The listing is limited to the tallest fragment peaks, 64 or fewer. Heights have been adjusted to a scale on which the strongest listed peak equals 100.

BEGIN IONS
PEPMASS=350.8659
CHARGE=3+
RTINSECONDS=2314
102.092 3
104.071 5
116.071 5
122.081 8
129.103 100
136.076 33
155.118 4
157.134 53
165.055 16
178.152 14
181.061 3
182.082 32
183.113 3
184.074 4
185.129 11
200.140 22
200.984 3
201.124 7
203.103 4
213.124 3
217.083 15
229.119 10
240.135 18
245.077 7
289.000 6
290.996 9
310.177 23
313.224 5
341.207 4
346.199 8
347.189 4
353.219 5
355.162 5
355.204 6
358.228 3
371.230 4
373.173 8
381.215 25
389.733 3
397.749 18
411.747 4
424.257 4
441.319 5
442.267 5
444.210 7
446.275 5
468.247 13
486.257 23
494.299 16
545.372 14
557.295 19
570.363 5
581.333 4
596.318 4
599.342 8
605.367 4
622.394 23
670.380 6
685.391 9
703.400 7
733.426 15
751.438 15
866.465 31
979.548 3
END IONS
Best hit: ALDEKIAKY
Est. probability: 99%
Not ruled out: none
Chemical formula: C48H79N11O15
Intensity explained: 56%
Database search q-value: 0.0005
Taxon: Homo sapiens
Observed mass: 1049.576 Da
Residues whose order the peaks leave open: none
Marked peaks:
  157.13 a2
  136.08 imm(Y)
  182.08 y1
  866.47 y7
  381.22 y3
  486.26 internal LDEK
  310.18 y2
  622.39 y5
  200.14 internal AK
  557.30 b5
  494.30 y4
  217.08 internal DE-CO
  733.43 y6-H2O
  751.44 y6
  185.13 b2
  229.12 internal LD
  373.17 internal DEK
  245.08 internal DE
  201.12 internal LD-CO
  670.38 b6
  313.22 internal KIA
  441.32 internal KIAK
  355.16 internal DEK-H2O
  442.27 internal EKIA
  353.22 internal EKI-H2O
  605.37 y5-NH3
  371.23 internal EKI
  979.55 y8

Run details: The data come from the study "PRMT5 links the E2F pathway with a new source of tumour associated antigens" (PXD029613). Sample: Homo sapiens. Experimental condition: strain: HCT116; material: colon cancer cells. Take into account that no protease digestion was applied to these peptides. Acquired on Orbitrap Fusion Lumos.